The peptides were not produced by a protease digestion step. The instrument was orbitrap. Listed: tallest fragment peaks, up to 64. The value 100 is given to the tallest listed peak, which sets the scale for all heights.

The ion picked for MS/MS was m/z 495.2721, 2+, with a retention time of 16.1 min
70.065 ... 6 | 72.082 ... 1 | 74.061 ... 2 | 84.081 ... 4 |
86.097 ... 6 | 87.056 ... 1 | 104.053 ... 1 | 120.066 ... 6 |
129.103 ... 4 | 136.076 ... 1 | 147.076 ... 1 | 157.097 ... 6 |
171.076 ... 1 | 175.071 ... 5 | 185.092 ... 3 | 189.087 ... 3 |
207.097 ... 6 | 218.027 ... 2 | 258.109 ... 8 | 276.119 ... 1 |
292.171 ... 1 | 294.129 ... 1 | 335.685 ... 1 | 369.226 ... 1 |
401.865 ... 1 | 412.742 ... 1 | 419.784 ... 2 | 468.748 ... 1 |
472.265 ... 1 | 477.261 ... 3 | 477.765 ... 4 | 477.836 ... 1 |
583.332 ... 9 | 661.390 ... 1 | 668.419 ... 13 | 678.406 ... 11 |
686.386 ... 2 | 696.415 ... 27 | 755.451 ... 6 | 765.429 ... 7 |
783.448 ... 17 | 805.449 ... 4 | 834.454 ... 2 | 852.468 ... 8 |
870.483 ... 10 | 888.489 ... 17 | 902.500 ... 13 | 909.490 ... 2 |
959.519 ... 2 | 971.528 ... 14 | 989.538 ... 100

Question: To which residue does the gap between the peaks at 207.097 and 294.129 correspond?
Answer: Taking the difference yields 87.032, in agreement with serine (S), residue mass 87.032.

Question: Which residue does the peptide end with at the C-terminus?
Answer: Threonine (T)

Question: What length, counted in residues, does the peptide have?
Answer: 9 residues.

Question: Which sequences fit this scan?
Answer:
1. SPNRKISST (99%)

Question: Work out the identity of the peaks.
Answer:
70.065,imm. P
74.061,imm. T
84.081,imm. K-NH3
86.097,imm. L/I
87.056,imm. N
120.066,y1
147.076,internal SS-CO
157.097,a2
175.071,internal SS
185.092,b2
189.087,y2-H2O
207.097,y2
276.119,y3-H2O
292.171,b5^2
294.129,y3
583.332,b5
668.419,a6
678.406,b6-H2O
696.415,b6
755.451,a7
765.429,b7-H2O
783.448,b7
805.449,y7
852.468,b8-H2O
870.483,b8
902.500,y8
989.538,parent

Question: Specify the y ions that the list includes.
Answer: y1, y2, y3, y7 and y8.

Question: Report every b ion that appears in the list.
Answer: b2, b5, b6, b7 and b8.